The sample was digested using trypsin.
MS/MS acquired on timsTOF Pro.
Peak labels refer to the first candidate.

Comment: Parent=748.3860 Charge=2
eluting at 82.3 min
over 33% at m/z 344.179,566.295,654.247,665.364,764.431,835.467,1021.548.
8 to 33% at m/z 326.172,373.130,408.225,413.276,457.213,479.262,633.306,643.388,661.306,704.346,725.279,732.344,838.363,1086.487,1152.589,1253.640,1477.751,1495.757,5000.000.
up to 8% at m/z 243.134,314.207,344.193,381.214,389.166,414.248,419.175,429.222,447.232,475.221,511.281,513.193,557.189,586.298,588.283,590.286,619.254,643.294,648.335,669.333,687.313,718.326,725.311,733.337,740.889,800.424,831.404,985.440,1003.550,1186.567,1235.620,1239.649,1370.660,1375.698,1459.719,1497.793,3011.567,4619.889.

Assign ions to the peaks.
y3+ 408.225
y4+ 479.262
y5+ 566.295
y6+ 665.364
y7+ 764.431
y8+ 835.467
y9+ 1021.548
y9++ 511.281
y10+ 1152.589
y11+ 1253.640
b2+ 243.134
b3+ 344.179
b4+ 475.221
b5+ 661.306
b6+ 732.344
b7+ 831.404
b11+ 1235.620
y6-NH3+ 648.335
y9-H2O+ 1003.550
b3-H2O+ 326.172
b4-H2O+ 457.213
b5-H2O+ 643.294
a5+ 633.306
a6+ 704.346
precursor+ 1495.757
int(MWA) 389.166
int(TMW) 419.175

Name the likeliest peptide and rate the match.
IETMWAVVSAFNK 99%